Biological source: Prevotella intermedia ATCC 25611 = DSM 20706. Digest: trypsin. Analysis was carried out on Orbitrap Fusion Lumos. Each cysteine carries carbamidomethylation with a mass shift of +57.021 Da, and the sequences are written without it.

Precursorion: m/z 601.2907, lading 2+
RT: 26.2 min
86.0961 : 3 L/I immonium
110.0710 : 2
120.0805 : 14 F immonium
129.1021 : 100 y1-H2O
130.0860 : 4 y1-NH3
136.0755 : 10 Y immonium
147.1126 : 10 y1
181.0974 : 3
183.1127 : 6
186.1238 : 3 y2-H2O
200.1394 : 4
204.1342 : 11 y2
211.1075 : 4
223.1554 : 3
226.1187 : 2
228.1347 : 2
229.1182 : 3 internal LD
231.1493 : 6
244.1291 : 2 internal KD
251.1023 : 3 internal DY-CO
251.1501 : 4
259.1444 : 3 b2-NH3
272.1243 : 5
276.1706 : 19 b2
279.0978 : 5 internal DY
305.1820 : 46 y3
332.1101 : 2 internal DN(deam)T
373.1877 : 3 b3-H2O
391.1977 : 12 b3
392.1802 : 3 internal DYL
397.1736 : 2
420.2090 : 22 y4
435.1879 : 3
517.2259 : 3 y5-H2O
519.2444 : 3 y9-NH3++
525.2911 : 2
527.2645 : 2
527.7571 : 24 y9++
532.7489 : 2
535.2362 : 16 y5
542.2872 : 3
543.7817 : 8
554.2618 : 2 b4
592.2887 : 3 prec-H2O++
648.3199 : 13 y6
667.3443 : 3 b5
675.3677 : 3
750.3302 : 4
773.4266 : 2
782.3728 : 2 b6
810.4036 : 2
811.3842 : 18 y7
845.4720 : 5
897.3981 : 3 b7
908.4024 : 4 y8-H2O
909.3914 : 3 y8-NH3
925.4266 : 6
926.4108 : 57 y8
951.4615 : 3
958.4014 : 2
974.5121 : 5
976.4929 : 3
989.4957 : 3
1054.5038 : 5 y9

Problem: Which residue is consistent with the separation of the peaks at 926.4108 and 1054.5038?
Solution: A difference of 128.0930 is observed; it matches lysine (K), residue mass 128.0950.

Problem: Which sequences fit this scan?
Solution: FKDYLDN(deam)TGK - high

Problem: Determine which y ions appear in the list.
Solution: y1, y2, y3, y4, y5, y6, y7, y8 and y9.

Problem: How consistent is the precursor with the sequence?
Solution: With a calculated m/z of 601.2904, the error comes to +0.5 ppm.

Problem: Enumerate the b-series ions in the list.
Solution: b2, b3, b4, b5, b6 and b7.